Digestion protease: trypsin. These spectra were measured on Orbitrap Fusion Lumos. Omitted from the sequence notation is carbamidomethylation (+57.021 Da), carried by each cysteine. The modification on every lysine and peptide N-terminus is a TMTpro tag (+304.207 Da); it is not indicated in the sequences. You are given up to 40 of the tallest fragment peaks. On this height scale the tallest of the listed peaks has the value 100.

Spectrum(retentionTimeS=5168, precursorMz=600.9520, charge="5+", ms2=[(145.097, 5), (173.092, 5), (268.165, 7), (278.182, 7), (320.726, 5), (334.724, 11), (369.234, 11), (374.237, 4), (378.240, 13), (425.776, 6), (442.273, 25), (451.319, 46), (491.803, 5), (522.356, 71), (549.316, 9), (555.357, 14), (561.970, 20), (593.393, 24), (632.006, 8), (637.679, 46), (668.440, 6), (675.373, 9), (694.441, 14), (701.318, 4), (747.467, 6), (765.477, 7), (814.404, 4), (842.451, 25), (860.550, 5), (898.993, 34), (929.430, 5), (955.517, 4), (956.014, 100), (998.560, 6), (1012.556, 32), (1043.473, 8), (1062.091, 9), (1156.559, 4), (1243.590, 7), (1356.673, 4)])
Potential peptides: {"HIISINDLSRDDLNLVLATAAK": 0.99}
Mods: only the fixed ones; Chemical formula: C120[13C]14H228N32[15N]4O40; Monoisotopic mass: 2999.7265 Da; Share of listed intensity explained: 90%; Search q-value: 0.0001; Observed mass: 2999.724 Da; Order taken from the database: I5-N6, L8-D12
Peak identities:
- internal-AT-CO, 145.097
- internal-AT, 173.092
- b2++, 278.182
- b3++, 334.724
- b4-H2O++, 369.234
- y5-H2O++, 374.237
- b4++, 378.240
- b5-H2O++, 425.776
- b1, 442.273
- y1, 451.319
- b6++, 491.803
- y2, 522.356
- b7++, 549.316
- b2, 555.357
- b12+++, 561.970
- y3, 593.393
- b14+++, 637.679
- b3, 668.440
- b15+++, 675.373
- y4, 694.441
- y5-H2O, 747.467
- y5, 765.477
- b12++, 842.451
- y6-H2O, 860.550
- b13++, 898.993
- b14++, 956.014
- b15++, 1012.556
- b16++, 1062.091